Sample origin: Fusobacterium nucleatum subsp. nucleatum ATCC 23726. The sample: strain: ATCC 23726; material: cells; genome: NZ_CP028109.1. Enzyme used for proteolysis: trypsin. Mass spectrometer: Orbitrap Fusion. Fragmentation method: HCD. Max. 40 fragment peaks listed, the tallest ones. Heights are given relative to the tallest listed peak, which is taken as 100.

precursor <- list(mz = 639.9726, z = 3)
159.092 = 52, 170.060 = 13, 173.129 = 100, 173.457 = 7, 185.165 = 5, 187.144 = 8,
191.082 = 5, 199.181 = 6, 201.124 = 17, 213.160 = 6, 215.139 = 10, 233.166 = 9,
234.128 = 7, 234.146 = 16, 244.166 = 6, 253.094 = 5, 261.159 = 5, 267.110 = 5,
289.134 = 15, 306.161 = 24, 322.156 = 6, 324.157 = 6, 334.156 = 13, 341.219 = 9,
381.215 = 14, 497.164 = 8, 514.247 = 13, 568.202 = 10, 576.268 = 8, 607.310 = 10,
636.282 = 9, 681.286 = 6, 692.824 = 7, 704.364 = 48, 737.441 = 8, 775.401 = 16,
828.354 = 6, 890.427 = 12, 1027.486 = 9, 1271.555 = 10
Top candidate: SIWFIN[+0.9840]EHDAPPEFSK 0.98
Mass error: +0.8 ppm; Matched intensity: 74%; Protein match: Glycosyltransferase, group 1 family protein (HMPREF0397_1952, D5RFG7); Protein positions: 3-18; Organism: Fusobacterium nucleatum; Neutral mass: 1916.896 Da; Residues whose order the peaks leave open: S1-I2, W3-F4, N6-E7, P12-E13, S15-K16
Peak labels:
| m/z | ion |
|---|---|
| 234.146 | y2 |
| 381.215 | y3 |
| 607.310 | y5 |
| 704.364 | y6 |
| 775.401 | y7 |
| 890.427 | y8 |
| 1027.486 | y9 |
| 514.247 | y9++ |
| 1271.555 | y11 |
| 636.282 | y11++ |
| 692.824 | y12++ |
| 201.124 | b2 |
| 173.129 | a2 |
| 233.166 | internal-FI-CO |
| 253.094 | internal-HD |
| 261.159 | internal-FI |
| 267.110 | internal-EH |
| 306.161 | internal-WF-CO |
| 324.157 | internal-PPE |
| 334.156 | internal-WF |
| 497.164 | internal-N[+0.9840]EHD |
| 159.092 | immonium W |